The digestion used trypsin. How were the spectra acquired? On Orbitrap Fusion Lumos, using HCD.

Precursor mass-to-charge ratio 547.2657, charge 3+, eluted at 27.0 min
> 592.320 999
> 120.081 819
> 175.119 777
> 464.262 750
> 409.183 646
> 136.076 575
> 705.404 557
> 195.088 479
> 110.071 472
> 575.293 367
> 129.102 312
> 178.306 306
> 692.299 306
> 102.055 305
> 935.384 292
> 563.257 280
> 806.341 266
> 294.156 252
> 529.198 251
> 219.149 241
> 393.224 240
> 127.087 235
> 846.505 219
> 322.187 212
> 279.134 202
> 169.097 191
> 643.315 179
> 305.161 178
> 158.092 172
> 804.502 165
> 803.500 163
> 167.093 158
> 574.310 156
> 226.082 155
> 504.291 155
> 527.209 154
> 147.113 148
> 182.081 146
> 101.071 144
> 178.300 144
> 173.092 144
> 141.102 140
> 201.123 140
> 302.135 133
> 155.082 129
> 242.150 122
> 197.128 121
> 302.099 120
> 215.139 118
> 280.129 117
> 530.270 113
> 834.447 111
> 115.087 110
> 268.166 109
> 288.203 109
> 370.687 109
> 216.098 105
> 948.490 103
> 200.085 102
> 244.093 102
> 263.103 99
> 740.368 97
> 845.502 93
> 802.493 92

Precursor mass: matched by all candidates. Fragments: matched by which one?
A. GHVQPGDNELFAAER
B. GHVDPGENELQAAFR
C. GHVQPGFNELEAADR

Select B (GHVDPGENELQAAFR). Count of matched b and y ions: 3 for A, 15 for B and 3 for C.

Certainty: high, 99%
Ion assignments: 101.07 = immonium Q | 102.06 = immonium E | 110.07 = immonium H | 120.08 = immonium F | 127.09 = int PG-28 | 155.08 = int PG | 158.09 = y1-17 | 167.09 = a2 | 175.12 = y1 | 195.09 = b2 | 216.10 = int EN-28 | 226.08 = int EN-18 | 242.15 = int LQ | 244.09 = int EN | 294.16 = b3 | 305.16 = y2-17 | 322.19 = y2 | 393.22 = y3 | 409.18 = b4 | 464.26 = y4 | 527.21 = int PGENE | 530.27 = y9-18(2+) | 563.26 = b6 | 575.29 = y5-17 | 592.32 = y5 | 692.30 = b7 | 705.40 = y6 | 806.34 = b8 | 834.45 = y7 | 935.38 = b9 | 948.49 = y8